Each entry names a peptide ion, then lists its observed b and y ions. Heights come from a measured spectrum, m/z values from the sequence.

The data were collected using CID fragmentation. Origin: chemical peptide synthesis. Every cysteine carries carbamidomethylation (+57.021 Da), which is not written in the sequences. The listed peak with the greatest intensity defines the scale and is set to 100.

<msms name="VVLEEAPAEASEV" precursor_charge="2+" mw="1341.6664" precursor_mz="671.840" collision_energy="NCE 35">
<mz>199.144 247.129 312.228 334.161 405.198 441.271 534.241 570.313 641.350 702.330 738.403 773.368 809.440 902.410 938.483 1009.520 1031.453 1096.552 1225.595</mz>
<intensity>4 3 6 11 17 7 9 44 100 100 2 42 13 7 47 42 12 17 11</intensity>
<label>"b2" "y2" "b3" "y3" "y4" "b4" "y5" "b5" "b6" "y7" "b7" "y8" "b8" "y9" "b9" "b10" "y10" "b11" "b12"</label>
</msms>

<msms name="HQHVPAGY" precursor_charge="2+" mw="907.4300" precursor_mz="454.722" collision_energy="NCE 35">
<mz>182.081 239.103 251.630 266.125 300.156 310.140 322.164 335.675 364.185 386.193 403.184 407.193 502.252 506.261 599.305 643.320 670.342 727.363 771.378</mz>
<intensity>12 10 2 10 5 5 3 34 36 3 6 100 88 8 3 2 7 6 3</intensity>
<label>"y1" "y2" "b4^2" "b2" "b5^2" "y3" "y6^2" "b6^2" "b7^2" "y7^2" "b3" "y4" "b4" "y5" "b5" "y6" "b6" "b7" "y7"</label>
</msms>

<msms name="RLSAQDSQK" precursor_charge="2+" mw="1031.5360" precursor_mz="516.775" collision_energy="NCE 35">
<mz>214.634 239.119 270.192 275.171 278.664 357.224 362.203 379.693 428.262 438.725 443.723 477.230 556.320 605.289 671.347 676.326 758.379 763.358 876.442 886.438</mz>
<intensity>1 3 4 3 3 8 56 8 17 17 4 15 18 5 100 3 23 4 6 40</intensity>
<label>"b4^2" "y4^2" "b2" "y2" "b5^2" "b3" "y3" "b7^2" "b4" "y8^2" "b8^2" "y4" "b5" "y5" "b6" "y6" "b7" "y7" "y8" "b8"</label>
</msms>